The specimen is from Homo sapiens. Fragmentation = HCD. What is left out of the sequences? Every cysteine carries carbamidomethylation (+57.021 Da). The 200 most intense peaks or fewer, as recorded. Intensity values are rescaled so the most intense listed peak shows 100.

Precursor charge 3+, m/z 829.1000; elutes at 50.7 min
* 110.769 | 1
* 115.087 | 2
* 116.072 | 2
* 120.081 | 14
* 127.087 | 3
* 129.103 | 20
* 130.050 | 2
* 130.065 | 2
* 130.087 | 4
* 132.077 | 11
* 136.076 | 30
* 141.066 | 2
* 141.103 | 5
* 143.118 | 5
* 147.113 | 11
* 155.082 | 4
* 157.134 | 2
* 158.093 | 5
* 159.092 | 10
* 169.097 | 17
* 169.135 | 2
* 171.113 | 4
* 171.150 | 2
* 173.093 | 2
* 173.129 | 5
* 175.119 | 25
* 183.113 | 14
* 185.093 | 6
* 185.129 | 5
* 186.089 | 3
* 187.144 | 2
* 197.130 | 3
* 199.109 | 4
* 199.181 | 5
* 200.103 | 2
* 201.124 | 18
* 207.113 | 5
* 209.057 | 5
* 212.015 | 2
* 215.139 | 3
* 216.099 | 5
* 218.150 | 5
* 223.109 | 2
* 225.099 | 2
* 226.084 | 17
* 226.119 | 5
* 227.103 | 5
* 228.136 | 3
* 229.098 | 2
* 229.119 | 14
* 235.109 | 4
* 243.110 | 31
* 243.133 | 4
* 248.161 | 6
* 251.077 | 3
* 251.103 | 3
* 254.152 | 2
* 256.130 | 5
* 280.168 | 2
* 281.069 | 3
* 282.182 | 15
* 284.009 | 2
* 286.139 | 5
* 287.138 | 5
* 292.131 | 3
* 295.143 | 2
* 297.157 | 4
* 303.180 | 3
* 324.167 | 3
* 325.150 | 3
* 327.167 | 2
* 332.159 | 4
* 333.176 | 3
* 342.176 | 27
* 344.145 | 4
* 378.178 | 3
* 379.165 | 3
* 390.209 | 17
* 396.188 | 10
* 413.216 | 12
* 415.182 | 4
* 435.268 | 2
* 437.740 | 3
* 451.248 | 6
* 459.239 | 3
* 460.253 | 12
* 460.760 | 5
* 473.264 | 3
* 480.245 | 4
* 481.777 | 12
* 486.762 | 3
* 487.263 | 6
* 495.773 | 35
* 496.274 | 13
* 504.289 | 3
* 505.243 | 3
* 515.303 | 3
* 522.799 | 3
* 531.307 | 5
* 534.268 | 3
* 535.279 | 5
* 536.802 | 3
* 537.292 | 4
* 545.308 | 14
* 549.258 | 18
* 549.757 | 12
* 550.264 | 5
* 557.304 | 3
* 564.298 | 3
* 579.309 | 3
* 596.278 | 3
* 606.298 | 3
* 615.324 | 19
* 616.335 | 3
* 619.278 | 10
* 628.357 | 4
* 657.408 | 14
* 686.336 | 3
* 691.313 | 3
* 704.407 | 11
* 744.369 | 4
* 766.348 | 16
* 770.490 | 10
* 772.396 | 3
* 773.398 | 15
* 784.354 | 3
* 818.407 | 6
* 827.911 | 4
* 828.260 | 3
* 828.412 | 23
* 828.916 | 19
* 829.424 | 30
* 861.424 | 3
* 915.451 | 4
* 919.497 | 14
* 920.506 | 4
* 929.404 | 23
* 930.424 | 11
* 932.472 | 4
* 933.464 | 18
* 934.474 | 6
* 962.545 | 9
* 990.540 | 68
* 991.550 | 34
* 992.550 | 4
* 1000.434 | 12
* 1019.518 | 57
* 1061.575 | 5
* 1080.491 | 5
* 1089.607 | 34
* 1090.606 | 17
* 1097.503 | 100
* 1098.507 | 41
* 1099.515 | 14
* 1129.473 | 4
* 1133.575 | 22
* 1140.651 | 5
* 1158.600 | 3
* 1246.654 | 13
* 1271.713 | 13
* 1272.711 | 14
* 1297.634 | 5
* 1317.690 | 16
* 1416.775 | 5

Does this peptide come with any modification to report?
Yes, this peptide carries acetylation on the N-terminus.

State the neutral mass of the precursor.
2484.278 Da, from (m/z − 1.00728) × 3.

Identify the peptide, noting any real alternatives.
* [Acetyl]-YLGKTVTNAVVTVPAYFNDSQR, firm

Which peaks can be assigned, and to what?
120.081: F immonium
136.076: Y immonium
141.103: internal PA-CO
143.118: internal LG-CO
158.093: y1-NH3
169.097: internal PA
169.135: internal VP-CO
171.113: internal LG
173.129: internal TV-CO
175.119: y1
183.113: internal TV-H2O
186.089: internal NA
197.130: internal VP
201.124: internal TV
207.113: internal AY-CO
216.099: internal TN
235.109: internal AY
287.138: internal TNA
303.180: y2
390.209: y3
451.248: b8-H2O²⁺
460.253: b8²⁺
486.762: b9-H2O²⁺
487.263: b4-NH3
495.773: b9²⁺
496.274: b9²⁺ iso1
504.289: b4
505.243: y4
545.308: b10²⁺
549.258: y9²⁺
549.757: y9²⁺ iso1
619.278: y5
704.407: b6
766.348: y6
919.497: b8
920.506: b8 iso1
929.404: y7
932.472: y17-NH3²⁺
990.540: b9
991.550: b9 iso1
992.550: b9 iso2
1000.434: y8
1080.491: y9-NH3
1089.607: b10
1090.606: b10 iso1
1097.503: y9
1098.507: y9 iso1
1099.515: y9 iso2
1271.713: b12-H2O
1272.711: b12-NH3
1297.634: y11